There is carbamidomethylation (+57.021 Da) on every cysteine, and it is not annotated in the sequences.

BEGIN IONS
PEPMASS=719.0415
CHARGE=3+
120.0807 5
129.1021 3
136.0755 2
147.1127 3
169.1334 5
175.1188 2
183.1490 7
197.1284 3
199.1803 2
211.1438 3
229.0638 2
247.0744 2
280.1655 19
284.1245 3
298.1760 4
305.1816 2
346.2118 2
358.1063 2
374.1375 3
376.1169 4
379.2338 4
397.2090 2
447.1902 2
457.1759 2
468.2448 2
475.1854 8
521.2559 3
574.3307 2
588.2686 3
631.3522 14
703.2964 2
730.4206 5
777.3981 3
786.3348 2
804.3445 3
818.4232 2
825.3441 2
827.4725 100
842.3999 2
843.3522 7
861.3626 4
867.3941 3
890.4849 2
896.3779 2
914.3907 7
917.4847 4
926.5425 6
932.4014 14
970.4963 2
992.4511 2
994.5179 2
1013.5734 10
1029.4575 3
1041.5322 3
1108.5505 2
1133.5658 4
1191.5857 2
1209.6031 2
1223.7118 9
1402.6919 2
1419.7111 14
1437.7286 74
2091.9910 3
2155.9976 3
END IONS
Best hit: (ac)-GM(ox)EVIDTGAPISVPVGGATLGR
Reliability: highly likely, 85%
Molecular formula: C92H155N25O32S; Calculated monoisotopic mass: 2154.0991 Da; Precursor mass error: +1.7 ppm; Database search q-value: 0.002
Annotated peaks: 175.12 is y1 | 574.33 is y6 | 631.35 is y7 | 730.42 is y8 | 827.47 is y9 | 926.54 is y10 | 1013.57 is y11 | 1223.71 is y13 | 247.07 is b2 | 376.12 is b3 | 475.19 is b4 | 588.27 is b5 | 703.30 is b6 | 804.34 is b7 | 861.36 is b8 | 932.40 is b9 | 1029.46 is b10 | 229.06 is b2-H2O | 358.11 is b3-H2O | 457.18 is b4-H2O | 786.33 is b7-H2O | 843.35 is b8-H2O | 914.39 is b9-H2O | 447.19 is a4 | 169.13 is int VP-CO | 183.15 is int PI-CO | 197.13 is int VP | 211.14 is int PI | 280.17 is int PIS-H2O | 298.18 is int PIS

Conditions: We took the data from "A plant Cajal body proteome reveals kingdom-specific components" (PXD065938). The sample derives from Nicotiana benthamiana. Formaldehyde-fixed leaves; FANS then FAPS of CoilinA-GFP particles, ultracentrifugation; or TurboID biotin labelling with streptavidin enrichment. SDS-PAGE in-gel digestion, C18 StageTips; nanoLC-MS/MS on Exploris 480 (top20 HCD) or Q Exactive HF (top7). Digested with trypsin. Multiply charged fragments may be listed at their singly charged m/z, since the data were charge-deconvoluted.